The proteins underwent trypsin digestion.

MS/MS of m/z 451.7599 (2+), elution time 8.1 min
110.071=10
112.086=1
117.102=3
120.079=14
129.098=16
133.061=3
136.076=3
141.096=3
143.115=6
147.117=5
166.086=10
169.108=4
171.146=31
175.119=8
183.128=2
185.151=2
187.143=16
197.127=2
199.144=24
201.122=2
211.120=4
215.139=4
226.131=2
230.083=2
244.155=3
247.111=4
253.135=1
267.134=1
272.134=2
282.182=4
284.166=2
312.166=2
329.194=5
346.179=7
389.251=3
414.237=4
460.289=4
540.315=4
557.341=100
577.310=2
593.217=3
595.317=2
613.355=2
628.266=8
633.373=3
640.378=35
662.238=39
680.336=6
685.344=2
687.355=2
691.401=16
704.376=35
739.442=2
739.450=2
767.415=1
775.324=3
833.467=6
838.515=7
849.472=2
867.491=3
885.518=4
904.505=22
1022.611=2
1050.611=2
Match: VVM[+15.9949]PALTR
Certainty: almost certain, 99%
Alternative assignments: nothing close
Modified residues: oxidation on M3 | Theoretical neutral mass: 901.5055 Da | Error: -0.3 ppm | Matched intensity: 54% | Bonds covered: 5 of 7 | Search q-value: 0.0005 | Observed mass: 901.505 Da | Order not shown by the fragments: L6-T7
Explained peaks:
y1	175.119
y3	389.251
y4	460.289
y5	557.341
y6	704.376
b2	199.144
b3	346.179
y5-NH3	540.315
y6-CH4SO	640.378
y6-NH3	687.355
y7-CH4SO	739.450
b3-CH4SO	282.182
a2	171.146
internal-LT-CO	187.143
internal-LT-H2O	197.127
internal-LT	215.139
internal-VM[+15.9949]	247.111
Imm-R-NH3	112.086